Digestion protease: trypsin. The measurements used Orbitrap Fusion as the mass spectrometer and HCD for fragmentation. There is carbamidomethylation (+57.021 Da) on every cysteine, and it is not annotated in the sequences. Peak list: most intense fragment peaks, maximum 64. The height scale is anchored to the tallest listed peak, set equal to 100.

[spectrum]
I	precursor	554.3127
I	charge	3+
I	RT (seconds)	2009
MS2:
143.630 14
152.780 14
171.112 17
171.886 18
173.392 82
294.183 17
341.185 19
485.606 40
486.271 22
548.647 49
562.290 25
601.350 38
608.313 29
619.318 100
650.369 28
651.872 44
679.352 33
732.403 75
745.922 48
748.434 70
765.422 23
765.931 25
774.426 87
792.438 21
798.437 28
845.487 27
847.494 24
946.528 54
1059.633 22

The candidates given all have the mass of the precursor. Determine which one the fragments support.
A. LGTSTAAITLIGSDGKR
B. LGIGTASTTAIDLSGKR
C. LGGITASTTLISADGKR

Choose A, LGTSTAAITLIGSDGKR. Matching the b and y ions to the spectrum gives 11 for A, 3 for B and 3 for C.

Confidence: 99%
Peak assignments:
171.112	b2
341.185	b4-H2O
548.647	precursor-NH3+++
562.290	y5
601.350	y12++
619.318	y6
651.872	y13++
732.403	y7
745.922	y15++
765.422	y16-H2O++
765.931	y16-H2O++ isotope
774.426	y16++
798.437	b9-H2O
845.487	y8
946.528	y9
1059.633	y10